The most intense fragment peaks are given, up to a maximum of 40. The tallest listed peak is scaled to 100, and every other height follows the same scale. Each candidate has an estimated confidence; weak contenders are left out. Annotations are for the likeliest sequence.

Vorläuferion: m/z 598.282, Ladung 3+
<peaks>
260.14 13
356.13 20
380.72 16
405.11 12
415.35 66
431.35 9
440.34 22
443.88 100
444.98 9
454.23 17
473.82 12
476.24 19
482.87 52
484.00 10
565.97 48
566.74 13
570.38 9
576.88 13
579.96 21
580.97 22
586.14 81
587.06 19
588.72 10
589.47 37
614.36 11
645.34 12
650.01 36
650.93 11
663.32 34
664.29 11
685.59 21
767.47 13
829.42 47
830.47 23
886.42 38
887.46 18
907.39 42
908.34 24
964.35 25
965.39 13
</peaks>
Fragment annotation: 260.14 is y2 | 829.42 is y7 | 415.35 is y7^2 | 886.42 is y8 | 443.88 is y8^2 | 565.97 is y10^2 | 405.11 is b3 | 663.32 is b5 | 380.72 is b6^2 | 907.39 is b7 | 454.23 is b7^2 | 964.35 is b8 | 482.87 is b8^2 | 588.72 is b10^2 | 767.47 is b13^2 | 473.82 is b8-H2O^2 | 579.96 is b10-H2O^2 | 645.34 is b11^2 or b5-H2O | 664.29 is b5 iso1 | 830.47 is y7 iso1 | 887.46 is y8 iso1 | 908.34 is b7 iso1 | 965.39 is b8 iso1
Sequence: KM(+15.99)EEEPFGPDLEDLK 0.99
Modifications: oxidation on M2; Matched intensity: 65%; Measured neutral mass: 1791.824 Da; Order not shown by the fragments: K1-E3, P9-D10, L11-D13, L14-K15

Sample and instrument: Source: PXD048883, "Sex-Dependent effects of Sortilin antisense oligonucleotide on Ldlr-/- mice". Sample source (organism): Mus musculus. Recorded for this sample: material: aortic arch; genotype: Ldlr knockout; medium: high-fat diet; time: 15 weeks of treatment; treatment: control antisense oligonucleotide (ASO-CT). The proteins had been digested by trypsin. MS2 spectra: CID, acquired on Orbitrap Fusion Lumos. The fragment scans are low resolution (about ±0.5 m/z).